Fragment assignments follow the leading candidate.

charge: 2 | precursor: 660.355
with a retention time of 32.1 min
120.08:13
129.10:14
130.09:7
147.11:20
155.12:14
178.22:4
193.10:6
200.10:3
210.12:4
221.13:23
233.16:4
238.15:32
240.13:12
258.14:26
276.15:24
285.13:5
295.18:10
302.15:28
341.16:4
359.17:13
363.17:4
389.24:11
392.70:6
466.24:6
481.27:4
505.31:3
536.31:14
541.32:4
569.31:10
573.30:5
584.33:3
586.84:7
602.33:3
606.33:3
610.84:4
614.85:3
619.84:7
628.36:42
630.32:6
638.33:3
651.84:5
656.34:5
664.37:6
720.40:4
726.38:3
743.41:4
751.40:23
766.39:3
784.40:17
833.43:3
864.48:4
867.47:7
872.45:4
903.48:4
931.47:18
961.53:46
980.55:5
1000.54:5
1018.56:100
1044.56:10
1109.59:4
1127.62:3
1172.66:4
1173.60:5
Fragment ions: 147.11 (y1), 276.15 (y2), 389.24 (y3), 536.31 (y4), 664.37 (y5), 751.40 (y6), 864.48 (y7), 961.53 (y8), 481.27 (y8++), 1018.56 (y9), 302.15 (b2), 359.17 (b3), 569.31 (b5), 656.34 (b6), 784.40 (b7), 392.70 (b7++), 931.47 (b8), 466.24 (b8++), 1044.56 (b9), 1173.60 (b10), 129.10 (y1-H2O), 130.09 (y1-NH3), 258.14 (y2-H2O), 1000.54 (y9-H2O), 285.13 (b2-NH3), 341.16 (b3-H2O), 638.33 (b6-H2O), 766.39 (b7-H2O), 541.32 (a5), 903.48 (a8), 651.84 (p-NH3++), 363.17 (int SQF), 573.30 (int PISQF), 120.08 (Imm-F)
Top candidate: (ac)-MKGPISQFIEK [99%]
Mods: acetylation on the N-terminus | Elemental formula: C60H98N14O17S | Monoisotopic mass: 1318.6955 Da | From protein: Deoxyhypusine synthase (Fjoh_2810, A5FG35) | Measured neutral mass: 1318.695 Da | Residues the ladder does not order: M1-K2

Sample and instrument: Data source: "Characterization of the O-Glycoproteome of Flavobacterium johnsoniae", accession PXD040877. Source species: Flavobacterium johnsoniae UW101. Sample conditions: strain: UW101; extract: SDS-PAGE gel bands, trypsin digest. The digestion used trypsin. Instrument of acquisition: Orbitrap Fusion Lumos.